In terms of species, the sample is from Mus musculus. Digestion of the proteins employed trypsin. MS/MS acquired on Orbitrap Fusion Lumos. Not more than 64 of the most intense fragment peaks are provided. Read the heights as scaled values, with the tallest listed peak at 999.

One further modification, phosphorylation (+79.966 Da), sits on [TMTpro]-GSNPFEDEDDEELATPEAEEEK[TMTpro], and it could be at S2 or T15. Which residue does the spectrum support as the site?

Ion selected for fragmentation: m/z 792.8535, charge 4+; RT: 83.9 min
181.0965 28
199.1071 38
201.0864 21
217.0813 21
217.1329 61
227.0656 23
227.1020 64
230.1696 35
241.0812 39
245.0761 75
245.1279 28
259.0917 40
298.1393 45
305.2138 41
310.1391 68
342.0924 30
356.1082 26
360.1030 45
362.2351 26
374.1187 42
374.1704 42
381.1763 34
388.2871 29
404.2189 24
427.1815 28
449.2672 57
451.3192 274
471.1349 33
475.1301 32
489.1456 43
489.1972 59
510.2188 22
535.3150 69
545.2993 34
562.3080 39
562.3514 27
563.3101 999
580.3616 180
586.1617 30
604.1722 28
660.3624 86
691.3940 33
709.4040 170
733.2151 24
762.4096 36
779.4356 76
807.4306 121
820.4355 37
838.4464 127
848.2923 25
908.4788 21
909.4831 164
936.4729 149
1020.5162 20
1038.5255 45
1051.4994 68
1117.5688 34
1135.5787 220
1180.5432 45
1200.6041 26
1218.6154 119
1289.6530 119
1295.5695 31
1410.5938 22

The assignment to T15 agrees with b3+ at 563.3101, b5+ at 807.4306 and b6+ at 936.4729, while the assignment to S2 does not. It sits on T15: [TMTpro]-GSNPFEDEDDEELAT[Phospho]PEAEEEK[TMTpro].

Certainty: almost certain
Peak assignments:
199.1071  int PE-CO
201.0864  int EA
217.0813  int ED-CO
217.1329  int PF-CO
227.0656  int ED-H2O
227.1020  int PE
241.0812  int EE-H2O
245.0761  int ED
245.1279  int PF
259.0917  int EE
298.1393  int PEA
305.2138  intact tag
342.0924  int DED-H2O
356.1082  int EDE-H2O
360.1030  int DED
362.2351  b1+
374.1187  int EDE
374.1704  int PFE
427.1815  int PEAE
449.2672  b2+
451.3192  y1+
475.1301  int DEDD
489.1456  int EDED
489.1972  int PFED
535.3150  a3+
545.2993  b3-H2O+
562.3514  y2-H2O+
563.3101  b3+
580.3616  y2+
660.3624  b4+
691.3940  y3-H2O+
709.4040  y3+
779.4356  a5+
807.4306  b5+
820.4355  y4-H2O+
838.4464  y4+
908.4788  a6+
909.4831  y5+
936.4729  b6+
1020.5162  y6-H2O+
1038.5255  y6+
1051.4994  b7+
1117.5688  y7-H2O+
1135.5787  y7+
1180.5432  b8+
1218.6154  y8-H3PO4+
1289.6530  y9-H3PO4+
1295.5695  b9+
1410.5938  b10+